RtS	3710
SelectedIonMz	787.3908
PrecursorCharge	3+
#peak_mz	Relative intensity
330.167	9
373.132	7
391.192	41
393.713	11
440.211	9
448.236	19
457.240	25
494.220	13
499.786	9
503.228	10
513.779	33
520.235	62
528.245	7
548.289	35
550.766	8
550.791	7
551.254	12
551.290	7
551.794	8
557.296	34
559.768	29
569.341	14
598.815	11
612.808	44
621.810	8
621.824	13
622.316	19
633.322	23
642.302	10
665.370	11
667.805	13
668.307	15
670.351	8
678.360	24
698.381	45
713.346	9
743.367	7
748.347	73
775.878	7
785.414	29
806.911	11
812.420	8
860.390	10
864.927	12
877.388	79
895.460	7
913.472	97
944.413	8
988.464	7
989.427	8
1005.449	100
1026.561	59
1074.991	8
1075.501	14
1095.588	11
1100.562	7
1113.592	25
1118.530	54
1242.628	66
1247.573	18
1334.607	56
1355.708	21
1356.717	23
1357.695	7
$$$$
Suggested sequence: (+57.02)-IRELESQISELQEDLESER (tentative); alternatively IRE(+57.02)LESQISELQEDLESER (doubtful)
Too few site-determining ions to place the modification firmly.
Observed mass: 2359.151 Da
Fragment matches, taking the likeliest candidate: 391.19 (y(3)), 520.24 (y(4)), 633.32 (y(5)), 748.35 (y(6)), 877.39 (y(7)), 1005.45 (y(8)), 503.23 (y(8)²⁺), 1118.53 (y(9)), 559.77 (y(9)²⁺), 1247.57 (y(10)), 1334.61 (y(11)), 667.81 (y(11)²⁺), 569.34 (b(4)), 698.38 (b(5)), 785.41 (b(6)), 913.47 (b(7)), 457.24 (b(7)²⁺), 1026.56 (b(8)), 513.78 (b(8)²⁺), 1113.59 (b(9)), 557.30 (b(9)²⁺), 1242.63 (b(10)), 621.82 (b(10)²⁺), 1355.71 (b(11)), 678.36 (b(11)²⁺), 806.91 (b(13)²⁺), 494.22 (y(8)-H2O²⁺), 550.77 (y(9)-H2O²⁺), 551.25 (y(9)-NH3²⁺), 895.46 (b(7)-H2O), 448.24 (b(7)-H2O²⁺), 1095.59 (b(9)-H2O), 548.29 (b(9)-H2O²⁺), 612.81 (b(10)-H2O²⁺), 330.17 (int(LES)), 373.13 (int(QED)), 668.31 (y(11)²⁺+i), 1356.72 (b(11)+i)

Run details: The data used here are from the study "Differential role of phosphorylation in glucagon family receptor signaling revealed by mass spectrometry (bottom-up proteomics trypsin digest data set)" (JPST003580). The sample derives from Homo sapiens. Experimental condition: strain: FreeStyle 293-F; material: cells; treatment: glucagon (1-29); dose: 1 µM; time: 10 min. Digest: trypsin.